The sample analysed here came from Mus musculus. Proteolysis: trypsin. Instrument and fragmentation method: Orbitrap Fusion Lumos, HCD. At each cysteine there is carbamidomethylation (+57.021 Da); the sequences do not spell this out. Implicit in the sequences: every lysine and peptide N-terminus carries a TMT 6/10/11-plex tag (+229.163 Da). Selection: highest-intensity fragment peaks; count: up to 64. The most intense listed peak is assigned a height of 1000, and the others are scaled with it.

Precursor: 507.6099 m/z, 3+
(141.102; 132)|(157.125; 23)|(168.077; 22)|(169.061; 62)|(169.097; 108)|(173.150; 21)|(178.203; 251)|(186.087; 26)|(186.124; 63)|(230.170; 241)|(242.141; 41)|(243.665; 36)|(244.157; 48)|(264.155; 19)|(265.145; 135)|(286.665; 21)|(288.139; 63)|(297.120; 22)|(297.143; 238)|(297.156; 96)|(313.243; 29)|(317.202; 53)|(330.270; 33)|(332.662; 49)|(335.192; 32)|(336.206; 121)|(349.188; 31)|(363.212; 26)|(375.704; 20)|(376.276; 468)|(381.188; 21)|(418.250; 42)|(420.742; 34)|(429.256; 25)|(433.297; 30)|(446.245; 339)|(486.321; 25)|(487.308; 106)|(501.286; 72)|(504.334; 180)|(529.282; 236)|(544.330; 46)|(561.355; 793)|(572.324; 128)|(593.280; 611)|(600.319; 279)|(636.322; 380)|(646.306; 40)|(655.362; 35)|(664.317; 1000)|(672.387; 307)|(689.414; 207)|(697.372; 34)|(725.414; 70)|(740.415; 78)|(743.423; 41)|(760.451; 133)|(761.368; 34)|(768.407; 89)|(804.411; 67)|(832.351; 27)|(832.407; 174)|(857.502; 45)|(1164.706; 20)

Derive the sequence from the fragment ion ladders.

Precursor (3+) at m/z 507.6099: neutral mass 1519.808 Da.

y-ion series, C-terminus onward, starting at 19.018 (water plus a proton):
y1 376.276: +357.258 = K(+229.16)
y2 504.334: +128.058 = Q
y3 561.355: +57.021 = G
y4 689.414: +128.059 = Q
y5 760.451: +71.037 = A
y6 857.502: +97.051 = P
Last y ion to whole peptide (MH+): 663.31 = a stretch that the mass alone does not identify

b-ion series, N-terminus onward, starting at 1.007 (a proton):
b1 317.202: +316.195 = S with the terminal +229.16
b2 446.245: +129.043 = E
b3 593.280: +147.035 = M(+15.99)
b4 664.317: +71.037 = A
b5 761.368: +97.051 = P
b6 832.407: +71.039 = A

Answer: the peptide is SEM(ox)APAQGQK, with calculated mass 1519.807 Da.

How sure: almost certain
Fragment matches:
  376.276 y1+
  504.334 y2+
  561.355 y3+
  689.414 y4+
  760.451 y5+
  857.502 y6+
  429.256 y6++
  317.202 b1+
  446.245 b2+
  593.280 b3+
  664.317 b4+
  761.368 b5+
  832.407 b6+
  486.321 y2-H2O+
  487.308 y2-NH3+
  244.157 y2-NH3++
  544.330 y3-NH3+
  672.387 y4-NH3+
  743.423 y5-NH3+
  420.742 y6-NH3++
  529.282 b3-CH4SO+
  600.319 b4-CH4SO+
  646.306 b4-H2O+
  697.372 b5-CH4SO+
  768.407 b6-CH4SO+
  418.250 a2+
  636.322 a4+
  804.411 a6+
  141.102 AP-CO internal
  169.097 AP internal
  186.087 QG internal
  297.156 PAQ internal
  230.170 tag ion